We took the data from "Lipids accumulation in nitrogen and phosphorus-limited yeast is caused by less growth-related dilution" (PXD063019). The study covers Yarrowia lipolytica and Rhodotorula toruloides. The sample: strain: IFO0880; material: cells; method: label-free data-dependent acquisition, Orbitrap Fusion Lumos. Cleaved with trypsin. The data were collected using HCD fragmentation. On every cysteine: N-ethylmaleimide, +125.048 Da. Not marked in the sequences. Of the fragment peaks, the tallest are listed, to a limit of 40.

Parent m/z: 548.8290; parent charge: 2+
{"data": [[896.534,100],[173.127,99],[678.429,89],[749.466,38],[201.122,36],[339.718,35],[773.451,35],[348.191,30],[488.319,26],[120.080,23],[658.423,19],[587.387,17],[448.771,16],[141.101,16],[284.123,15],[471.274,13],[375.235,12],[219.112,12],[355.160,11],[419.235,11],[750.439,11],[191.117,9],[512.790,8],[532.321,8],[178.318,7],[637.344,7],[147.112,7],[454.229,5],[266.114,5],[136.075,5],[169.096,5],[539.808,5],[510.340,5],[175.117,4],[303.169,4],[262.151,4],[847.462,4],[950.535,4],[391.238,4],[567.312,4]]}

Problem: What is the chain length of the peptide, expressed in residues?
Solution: The peptide has 10 residues.

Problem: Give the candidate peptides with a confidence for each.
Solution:
1) SIFAPAHLIK 99%

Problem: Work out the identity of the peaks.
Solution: 896.534 y8, 173.127 a2, 678.429 y6, 749.466 y7, 201.122 b2, 339.718 y6^2, 348.191 b3, 120.080 imm F, 448.771 y8^2, 141.101 internal AP-CO, 375.235 y7^2, 219.112 internal FA, 191.117 internal FA-CO, 532.321 internal PAHLI, 147.112 y1, 169.096 internal AP, 510.340 y4, 950.535 b9

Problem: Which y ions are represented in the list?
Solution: y1, y4, y6, y7 and y8.